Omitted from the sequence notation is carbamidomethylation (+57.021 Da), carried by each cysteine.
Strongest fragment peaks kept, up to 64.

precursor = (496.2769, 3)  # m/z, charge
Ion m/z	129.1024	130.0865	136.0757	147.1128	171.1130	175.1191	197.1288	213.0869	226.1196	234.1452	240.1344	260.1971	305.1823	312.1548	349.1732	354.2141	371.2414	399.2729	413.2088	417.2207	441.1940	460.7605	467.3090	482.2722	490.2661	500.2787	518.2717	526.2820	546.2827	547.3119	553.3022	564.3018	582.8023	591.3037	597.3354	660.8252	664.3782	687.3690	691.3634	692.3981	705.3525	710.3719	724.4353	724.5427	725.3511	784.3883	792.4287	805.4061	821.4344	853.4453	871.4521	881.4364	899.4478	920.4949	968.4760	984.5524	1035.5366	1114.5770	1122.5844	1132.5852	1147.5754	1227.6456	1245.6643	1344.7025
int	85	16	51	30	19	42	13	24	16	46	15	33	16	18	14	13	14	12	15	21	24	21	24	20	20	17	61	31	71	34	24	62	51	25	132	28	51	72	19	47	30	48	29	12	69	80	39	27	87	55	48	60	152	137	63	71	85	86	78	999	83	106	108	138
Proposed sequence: IGALPDVEKSKDSK
Probability: 0.99
Chemical formula: C64H111N17O23
Theoretical neutral mass: 1485.8039 Da
Precursor mass error: +3.4 ppm
Matched intensity: 55%
Bond coverage: 12 of 13
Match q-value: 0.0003
Precursor neutral mass: 1485.809 Da
Order not shown by the fragments: S10-K11
Fragment ions: 147.1128 y1 +K; 234.1452 y2 +S; 349.1732 y3 +D; 564.3018 y5 +SK; 692.3981 y6 +K; 821.4344 y7 +E; 920.4949 y8 +V; 460.7605 y8²⁺; 1035.5366 y9 +D; 518.2717 y9²⁺; 1132.5852 y10 +P; 1245.6643 y11 +L; 687.3690 y13²⁺ +GA; 171.1130 b2 +IG; 129.1024 y1-H2O; 130.0865 y1-NH3; 546.2827 y5-H2O; 1114.5770 y10-H2O; 1227.6456 y11-H2O; 490.2661 p-H2O³⁺; 213.0869 int(PD); 312.1548 int(PDV)

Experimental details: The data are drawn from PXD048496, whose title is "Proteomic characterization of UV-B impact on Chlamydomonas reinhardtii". In terms of species, the sample is from Chlamydomonas reinhardtii. The peptides result from digestion with trypsin. MS instrument: Q Exactive HF.